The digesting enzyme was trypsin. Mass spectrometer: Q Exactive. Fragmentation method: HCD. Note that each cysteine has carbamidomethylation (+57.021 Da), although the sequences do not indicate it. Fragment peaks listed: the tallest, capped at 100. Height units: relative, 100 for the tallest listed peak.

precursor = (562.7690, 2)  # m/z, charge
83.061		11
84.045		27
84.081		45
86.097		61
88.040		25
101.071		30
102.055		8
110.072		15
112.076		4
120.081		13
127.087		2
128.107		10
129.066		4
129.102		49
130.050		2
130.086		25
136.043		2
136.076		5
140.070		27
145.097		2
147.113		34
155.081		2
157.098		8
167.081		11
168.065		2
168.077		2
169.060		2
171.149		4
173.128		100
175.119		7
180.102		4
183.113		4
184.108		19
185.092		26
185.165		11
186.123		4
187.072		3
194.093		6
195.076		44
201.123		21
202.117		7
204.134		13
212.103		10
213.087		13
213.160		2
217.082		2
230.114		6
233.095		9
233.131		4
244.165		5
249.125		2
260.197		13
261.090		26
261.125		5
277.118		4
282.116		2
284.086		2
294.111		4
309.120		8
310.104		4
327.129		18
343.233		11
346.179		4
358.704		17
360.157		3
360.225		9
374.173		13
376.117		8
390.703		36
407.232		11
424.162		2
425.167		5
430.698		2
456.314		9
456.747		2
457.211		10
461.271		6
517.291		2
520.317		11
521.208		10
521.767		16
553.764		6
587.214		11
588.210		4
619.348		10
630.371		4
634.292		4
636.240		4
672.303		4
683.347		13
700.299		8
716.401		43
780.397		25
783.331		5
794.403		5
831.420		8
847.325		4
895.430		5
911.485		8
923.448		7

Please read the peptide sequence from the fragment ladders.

The neutral mass calculated from the precursor m/z 562.7690 and charge 2+ is 1123.523 Da.

The y-ion series, read from the C-terminus, with a start of 19.018 (water plus a proton):
y1 147.113: +128.095 = K
y2 260.197: +113.084 = L/I
y3 407.232: +147.035 = M(+15.99)
y4 520.317: +113.085 = L/I
y5 683.347: +163.030 = M(+31.99)
y6 780.397: +97.050 = P
y7 895.430: +115.033 = D
Delta mass, final y ion to intact peptide (MH+): 229.10 = a mass that would fit Q + T

What the steps support is <gap 229.10>DPM[Dioxidation]LM[Oxidation]LK; they leave the rest open. Read L as L or I.

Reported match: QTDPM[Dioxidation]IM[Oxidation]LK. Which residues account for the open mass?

The gap of 229.10 is QT, calculated 229.106.
Whole peptide: calculated 1123.525 Da, measured 1123.523.

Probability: 90%
Peaks accounted for: 84.05 imm(Q-17); 84.08 imm(K-17); 86.10 imm(L/I); 88.04 imm(D); 101.07 a1; 129.10 y1-18; 130.09 y1-17; 147.11 y1; 202.12 a2; 212.10 b2-18; 213.09 b2-17; 230.11 b2; 260.20 y2; 327.13 b3-18; 343.23 y3-64; 358.70 y6-64^2; 374.17 internal PM[Dioxidation]I; 376.12 internal DPM[Dioxidation]; 390.70 y6^2; 407.23 y3; 425.17 b4-17; 520.32 y4; 521.21 internal PM[Dioxidation]IM[Oxidation]; 553.76 precursor-18^2; 587.21 b5-18; 619.35 y5-64; 634.29 internal PM[Dioxidation]IM[Oxidation]L; 683.35 y5; 700.30 b6-18; 716.40 y6-64; 780.40 y6; 847.33 b7-18; 895.43 y7